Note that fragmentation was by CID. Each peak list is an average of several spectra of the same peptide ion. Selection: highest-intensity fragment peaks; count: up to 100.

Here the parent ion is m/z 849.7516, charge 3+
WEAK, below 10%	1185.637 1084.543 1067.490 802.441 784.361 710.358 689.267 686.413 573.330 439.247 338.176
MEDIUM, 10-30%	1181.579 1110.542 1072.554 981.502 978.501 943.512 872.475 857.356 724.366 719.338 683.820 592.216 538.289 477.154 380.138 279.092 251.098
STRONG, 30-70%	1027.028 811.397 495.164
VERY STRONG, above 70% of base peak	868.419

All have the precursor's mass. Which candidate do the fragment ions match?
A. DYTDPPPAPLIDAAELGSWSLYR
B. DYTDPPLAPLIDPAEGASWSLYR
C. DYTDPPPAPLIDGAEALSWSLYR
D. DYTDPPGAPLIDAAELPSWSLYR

DYTDPPPAPLIDAAELGSWSLYR, listed as A.

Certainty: 0.99
Peak annotations: 338.176 = y2, 538.289 = y4, 724.366 = y5, 811.397 = y6, 868.419 = y7, 981.502 = y8, 1110.542 = y9, 1181.579 = y10, 978.501 = y18^2+, 1027.028 = y19^2+, 1084.543 = y20^2+, 279.092 = b2, 380.138 = b3, 495.164 = b4, 592.216 = b5, 689.267 = b6, 857.356 = b8, 1067.490 = b10, 477.154 = b4-18, 251.098 = a2, 439.247 = internal PLID, 573.330 = internal PPPAPL